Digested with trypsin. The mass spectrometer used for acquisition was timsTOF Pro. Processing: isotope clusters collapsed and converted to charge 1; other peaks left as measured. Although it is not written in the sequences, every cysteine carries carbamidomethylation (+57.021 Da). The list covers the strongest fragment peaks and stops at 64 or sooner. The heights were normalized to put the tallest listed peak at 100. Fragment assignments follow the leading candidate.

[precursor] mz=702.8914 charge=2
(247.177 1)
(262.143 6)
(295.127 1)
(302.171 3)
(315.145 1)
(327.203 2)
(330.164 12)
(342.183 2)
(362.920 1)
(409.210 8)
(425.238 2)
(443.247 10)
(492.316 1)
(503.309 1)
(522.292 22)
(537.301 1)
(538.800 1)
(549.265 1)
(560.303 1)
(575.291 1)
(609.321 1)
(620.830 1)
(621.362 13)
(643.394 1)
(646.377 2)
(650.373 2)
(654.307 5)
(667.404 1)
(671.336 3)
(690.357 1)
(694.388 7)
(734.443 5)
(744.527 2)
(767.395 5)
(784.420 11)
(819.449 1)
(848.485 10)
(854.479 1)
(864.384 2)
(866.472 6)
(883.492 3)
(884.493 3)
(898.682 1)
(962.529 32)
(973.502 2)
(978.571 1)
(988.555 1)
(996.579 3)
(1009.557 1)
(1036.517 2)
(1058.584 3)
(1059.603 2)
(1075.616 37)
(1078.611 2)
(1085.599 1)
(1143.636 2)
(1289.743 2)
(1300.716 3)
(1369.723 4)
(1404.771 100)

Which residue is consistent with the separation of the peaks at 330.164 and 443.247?
The residue mass of leucine or isoleucine (L/I) is 113.084, which matches the gap of 113.083.

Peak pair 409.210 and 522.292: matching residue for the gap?
The gap amounts to 113.082; the matching residue is leucine or isoleucine (L/I) at residue mass 113.084.

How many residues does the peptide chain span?
Number of residues: 11.

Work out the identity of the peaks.
- 262.143: y2 +DK
- 409.210: y3 +F
- 522.292: y4 +L
- 621.362: y5 +V
- 734.443: y6 +L
- 848.485: y7 +N
- 962.529: y8 +N
- 1075.616: y9 +L
- 1289.743: y10 +K[+86.0368]
- 330.164: b2 +DK[+86.0368]
- 443.247: b3 +L
- 671.336: b5 +NN
- 784.420: b6 +L
- 883.492: b7 +V
- 996.579: b8 +L
- 1143.636: b9 +F
- 1058.584: y9-NH3
- 425.238: b3-H2O
- 654.307: b5-NH3
- 767.395: b6-NH3
- 866.472: b7-NH3
- 978.571: b8-H2O
- 620.830: b10-H2O 2+
- 302.171: a2
- 694.388: prec-NH3 2+
- 1404.771: prec
- 327.203: int NLV
- 884.493: b7 isotope

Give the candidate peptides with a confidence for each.
DK[+86.0368]LNNLVLFDK 0.90